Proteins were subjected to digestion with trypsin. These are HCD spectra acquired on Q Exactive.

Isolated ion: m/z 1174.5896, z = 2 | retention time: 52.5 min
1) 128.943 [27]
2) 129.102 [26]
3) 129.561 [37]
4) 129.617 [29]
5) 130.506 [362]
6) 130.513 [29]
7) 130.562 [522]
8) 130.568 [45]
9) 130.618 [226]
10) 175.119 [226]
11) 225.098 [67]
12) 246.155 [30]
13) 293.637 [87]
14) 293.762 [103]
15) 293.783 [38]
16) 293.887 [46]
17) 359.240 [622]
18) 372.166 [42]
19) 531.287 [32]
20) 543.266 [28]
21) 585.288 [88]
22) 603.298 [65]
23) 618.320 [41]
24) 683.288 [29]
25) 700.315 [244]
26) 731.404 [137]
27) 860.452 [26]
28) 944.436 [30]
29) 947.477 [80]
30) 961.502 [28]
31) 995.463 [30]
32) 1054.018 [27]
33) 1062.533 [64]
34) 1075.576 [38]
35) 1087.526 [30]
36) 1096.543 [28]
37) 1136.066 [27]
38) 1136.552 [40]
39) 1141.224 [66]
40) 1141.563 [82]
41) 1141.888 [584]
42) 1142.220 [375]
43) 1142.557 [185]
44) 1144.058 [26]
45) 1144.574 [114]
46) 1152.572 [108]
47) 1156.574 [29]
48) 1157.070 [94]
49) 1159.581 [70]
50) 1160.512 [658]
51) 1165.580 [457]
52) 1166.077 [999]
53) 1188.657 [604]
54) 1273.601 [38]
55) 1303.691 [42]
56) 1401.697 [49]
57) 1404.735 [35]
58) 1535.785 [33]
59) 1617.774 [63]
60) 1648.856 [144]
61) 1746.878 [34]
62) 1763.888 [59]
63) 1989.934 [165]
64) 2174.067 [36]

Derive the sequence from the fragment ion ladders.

Precursor neutral mass is 2347.165 Da (m/z 1174.5896, charge state 2+).

y series (read from the C-terminus; start 19.018, water plus a proton):
y1 175.119: +156.101 = R
y2 246.155: +71.036 = A
y3 359.240: +113.085 = L/I
y5 531.287: +172.047 = tentatively D + G, order unknown
y6 618.320: +87.033 = S
y7 731.404: +113.084 = L/I
y8 860.452: +129.048 = E
y9 947.477: +87.025 = S
y10 1075.576: +128.099 = K
y11 1188.657: +113.081 = L/I
y12 1303.691: +115.034 = D
y13 1404.735: +101.044 = T
y14 1535.785: +131.050 = M
y15 1648.856: +113.071 = L/I
y16 1763.888: +115.032 = D
Last y -> MH+ (whole peptide): 584.28 = an unread stretch

b series from the N-terminal end, starting value H+ (1.007):
b2 225.098: +224.091 = tentatively H + S, order unknown
b3 372.166: +147.068 = F
b5 585.288: +213.122 = tentatively G + R, or N + V, order unknown
b6 700.315: +115.027 = D
b8 944.436: +244.121 = tentatively F + P, or L/I + M, order unknown
b10 1160.512: +216.076 = tentatively D + T, or E + S, order unknown
b11 1273.601: +113.089 = L/I
b12 1401.697: +128.096 = K
b14 1617.774: +216.077 = tentatively D + T, or E + S, order unknown
b(n) 1989.934: +372.160 = possibly W + W
b(n) 2174.067: +184.133 = tentatively A + L/I, order unknown
Subtract the last b ion from the whole peptide (MH+, less water): 156.09 = R

Putting the steps together: {224.091}F{213.122}DLMTDLKSELS{172.047}LAR. This is not a full sequence. I and L are not distinguished.

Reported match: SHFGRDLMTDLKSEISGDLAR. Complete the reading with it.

- SH: calculated 224.091, observed 224.091
- GR: calculated 213.123, observed 213.122
- GD: calculated 172.048, observed 172.047
Calculated mass 2347.159 Da; observed 2347.165 Da.

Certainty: 0.99
Annotation: y1 at 175.119, b2 at 225.098, y2 at 246.155, y3 at 359.240, b3 at 372.166, y5 at 531.287, b5 at 585.288, y6 at 618.320, b6-NH3 at 683.288, b6 at 700.315, y7 at 731.404, y8 at 860.452, b8 at 944.436, y9 at 947.477, b18++ at 995.463, y19-NH3++ at 1054.018, y19++ at 1062.533, y10 at 1075.576, b20++ at 1087.526, b10 at 1160.512, parent-H2O++ at 1165.580, parent-NH3++ at 1166.077, y11 at 1188.657, b11 at 1273.601, y12 at 1303.691, b12 at 1401.697, y13 at 1404.735, y14 at 1535.785, b14 at 1617.774, y15 at 1648.856, y16-NH3 at 1746.878, y16 at 1763.888, b18 at 1989.934, b20 at 2174.067